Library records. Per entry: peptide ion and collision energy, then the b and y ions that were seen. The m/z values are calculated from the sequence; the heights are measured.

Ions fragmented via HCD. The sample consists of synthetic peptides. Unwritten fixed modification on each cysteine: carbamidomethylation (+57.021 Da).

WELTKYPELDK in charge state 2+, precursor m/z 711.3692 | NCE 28
147.113|240 [y1+],
262.140|330 [y2+],
316.129|999 [b2+],
375.224|230 [y3+],
429.213|230 [b3+],
446.742|50 [y7++],
497.266|70 [y8++],
504.266|40 [y4+],
530.261|130 [b4+],
553.808|629 [y9++],
601.319|689 [y5+],
618.330|300 [y10++],
638.316|20 [b10++],
658.356|100 [b5+],
764.383|699 [y6+],
821.419|240 [b6+],
892.477|370 [y7+],
993.525|629 [y8+],
1047.515|70 [b8+],
1106.609|729 [y9+],
1160.599|80 [b9+],
1235.652|140 [y10+],
1275.626|100 [b10+]

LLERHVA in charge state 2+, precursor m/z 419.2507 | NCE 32
189.123|90 [y2+],
227.175|100 [b2+],
325.193|190 [b5++],
326.182|80 [y3+],
362.709|110 [y6++],
482.283|180 [y4+],
512.319|420 [b4+],
611.326|939 [y5+],
649.378|789 [b5+],
724.410|999 [y6+]

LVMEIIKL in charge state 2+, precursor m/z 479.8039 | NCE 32
132.102|350 [y1+],
213.160|739 [b2+],
260.197|999 [y2+],
373.281|360 [y3+],
373.728|70 [y6++],
473.243|290 [b4+],
486.365|240 [y4+],
586.327|80 [b5+],
615.408|360 [y5+],
746.448|989 [y6+],
845.516|240 [y7+]

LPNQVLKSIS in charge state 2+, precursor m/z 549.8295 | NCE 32
106.050|110 [y1+],
211.144|200 [b2+],
219.134|240 [y2+],
325.187|110 [b3+],
434.261|250 [y4+],
440.766|290 [b8++],
453.246|200 [b4+],
493.287|999 [y9++],
497.308|70 [b9++],
547.345|270 [y5+],
552.314|509 [b5+],
646.413|230 [y6+],
665.398|230 [b6+],
774.472|100 [y7+],
793.493|140 [b7+],
880.525|310 [b8+],
888.515|300 [y8+],
985.568|100 [y9+]

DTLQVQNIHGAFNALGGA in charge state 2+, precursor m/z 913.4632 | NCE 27
147.076|90 [y2+],
204.098|170 [y3+],
217.082|150 [b2+],
317.182|240 [y4+],
330.166|140 [b3+],
388.219|90 [y5+],
458.225|430 [b4+],
502.262|40 [y6+],
557.293|240 [b5+],
589.302|70 [b11++],
649.330|40 [y7+],
662.836|90 [b12++],
685.352|70 [b6+],
719.857|220 [b13++],
720.367|110 [y8+],
755.376|999 [b14++],
811.918|100 [b15++],
840.429|80 [b16++],
912.479|80 [b8+],
914.448|170 [y10+],
1049.537|50 [b9+],
1141.575|150 [y12+],
1177.596|160 [b11+],
1269.633|150 [y13+],
1324.664|110 [b12+],
1368.702|140 [y14+],
1509.745|90 [b14+]

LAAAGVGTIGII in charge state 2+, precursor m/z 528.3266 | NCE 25
132.102|769 [y1+],
185.128|200 [b2+],
245.186|290 [y2+],
256.166|50 [b3+],
302.207|999 [y3+],
327.203|50 [b4+],
415.292|80 [y4+],
483.293|80 [b6+],
641.362|90 [b8+],
672.429|40 [y7+],
754.446|150 [b9+],
811.467|679 [b10+],
924.551|589 [b11+],
942.562|80 [y11+]

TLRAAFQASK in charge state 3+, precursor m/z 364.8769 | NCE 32
147.113|589 [y1+],
186.124|50 [b3++],
215.139|60 [b2+],
221.642|30 [b4++],
234.145|659 [y2+],
257.161|40 [b5++],
290.658|10 [y5++],
305.182|559 [y3+],
330.695|20 [b6++],
371.240|310 [b3+],
433.241|150 [y4+],
439.746|90 [y8++],
442.277|270 [b4+],
496.288|220 [y9++],
513.314|999 [b5+],
580.309|70 [y5+],
651.346|20 [y6+],
660.383|290 [b6+],
722.383|20 [y7+],
788.441|40 [b7+]

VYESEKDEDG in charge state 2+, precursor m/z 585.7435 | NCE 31
191.066|90 [y2+],
263.139|629 [b2+],
392.182|90 [b3+],
536.209|70 [y9++],
548.227|20 [b9++],
563.231|200 [y5+],
692.273|120 [y6+],
779.305|549 [y7+],
851.378|40 [b7+],
908.348|999 [y8+],
980.421|50 [b8+],
1071.411|340 [y9+]

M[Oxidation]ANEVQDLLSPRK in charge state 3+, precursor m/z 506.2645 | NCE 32
147.113|30 [y1+],
200.637|10 [y3++],
219.080|180 [b2+],
244.153|80 [y4++],
300.695|80 [y5++],
303.214|20 [y2+],
333.123|70 [b3+],
357.237|100 [y6++],
400.267|330 [y3+],
414.751|70 [y7++],
462.165|250 [b4+],
478.780|160 [y8++],
487.299|999 [y4+],
528.314|140 [y9++],
561.234|170 [b5+],
592.835|70 [y10++],
600.383|849 [y5+],
649.857|160 [y11++],
685.375|80 [y12++],
689.292|20 [b6+],
713.467|210 [y6+],
804.319|130 [b7+],
828.494|320 [y7+],
917.403|20 [b8+],
956.552|160 [y8+],
1055.621|40 [y9+]

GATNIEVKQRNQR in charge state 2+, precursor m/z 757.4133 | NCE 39
129.066|304 [b2+],
175.119|999 [y1+],
230.114|449 [b3+],
303.178|348 [y2+],
344.156|565 [b4+],
415.241|145 [y6++],
417.220|507 [y3+],
457.241|348 [b5+],
464.775|941 [y7++],
529.297|203 [y8++],
573.322|87 [y4+],
585.839|217 [y9++],
586.283|116 [b6+],
642.860|275 [y10++],
685.352|420 [b7+],
693.384|376 [y11++],
701.380|145 [y5+],
813.446|246 [b8+],
829.475|159 [y6+],
928.544|174 [y7+],
1057.586|304 [y8+],
1097.606|116 [b10+],
1170.670|87 [y9+],
1211.649|101 [b11+],
1339.708|174 [b12+]

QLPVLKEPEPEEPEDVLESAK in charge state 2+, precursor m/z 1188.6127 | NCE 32
147.113|80 [y1+],
242.150|210 [b2+],
305.182|210 [y3+],
339.203|130 [b3+],
434.225|150 [y4+],
547.309|170 [y5+],
551.355|210 [b5+],
646.377|270 [y6+],
671.822|80 [y12++],
679.450|60 [b6+],
761.404|70 [y7+],
808.493|270 [b7+],
913.439|100 [y16++],
969.981|80 [y17++],
987.499|509 [y9+],
1019.515|50 [y18++],
1034.588|50 [b9+],
1068.041|509 [y19++],
1116.542|130 [y10+],
1342.637|490 [y12+],
1471.680|70 [y13+],
1568.733|999 [y14+],
1697.775|230 [y15+],
1825.870|100 [y16+]